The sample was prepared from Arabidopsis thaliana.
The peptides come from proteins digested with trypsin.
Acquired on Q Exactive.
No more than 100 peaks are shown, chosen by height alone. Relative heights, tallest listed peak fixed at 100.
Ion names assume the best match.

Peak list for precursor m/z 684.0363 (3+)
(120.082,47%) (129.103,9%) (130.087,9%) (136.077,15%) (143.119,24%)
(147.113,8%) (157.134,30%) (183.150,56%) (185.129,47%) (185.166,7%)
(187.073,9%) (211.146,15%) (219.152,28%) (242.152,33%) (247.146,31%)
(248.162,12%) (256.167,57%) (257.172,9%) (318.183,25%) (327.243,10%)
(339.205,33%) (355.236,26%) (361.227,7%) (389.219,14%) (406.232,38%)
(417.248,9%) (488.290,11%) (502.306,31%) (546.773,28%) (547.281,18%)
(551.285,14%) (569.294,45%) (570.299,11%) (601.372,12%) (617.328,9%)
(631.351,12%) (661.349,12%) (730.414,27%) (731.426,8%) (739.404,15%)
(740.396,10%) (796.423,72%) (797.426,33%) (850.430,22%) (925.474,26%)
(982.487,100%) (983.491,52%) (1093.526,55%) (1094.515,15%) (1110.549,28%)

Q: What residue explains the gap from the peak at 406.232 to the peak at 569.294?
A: Spacing 163.062 -> tyrosine (Y), residue mass 163.063.

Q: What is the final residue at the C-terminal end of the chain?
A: That is lysine (K).

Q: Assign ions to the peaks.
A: 120.082 = F immonium, 129.103 = y1-H2O, 130.087 = y1-NH3, 136.077 = Y immonium, 147.113 = y1, 157.134 = a2, 183.150 = int PI-CO, 185.129 = b2, 187.073 = int GE, 211.146 = int PI, 219.152 = int VF-CO, 242.152 = int IQ, 247.146 = int VF, 248.162 = y2, 256.167 = b3, 257.172 = b3 isotope, 318.183 = int AVF, 327.243 = a4, 339.205 = int PIQ, 355.236 = b4, 389.219 = int AAVF, 406.232 = y4, 502.306 = b5, 546.773 = y11-H2O²⁺, 551.285 = y5-H2O, 569.294 = y5, 570.299 = y5 isotope, 601.372 = b6, 730.414 = b7, 739.404 = y7, 796.423 = y8, 797.426 = y8 isotope, 925.474 = y9, 982.487 = y10, 983.491 = y10 isotope, 1093.526 = y11-NH3, 1110.549 = y11

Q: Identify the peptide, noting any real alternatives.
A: IAAVFVEPIQGEGGIYSATK
Confidence: 99%
Close rivals: none close

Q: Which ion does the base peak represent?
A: m/z 982.487 corresponds to y10, i.e. the last 10 residues (GEGGIYSATK), charge 1+.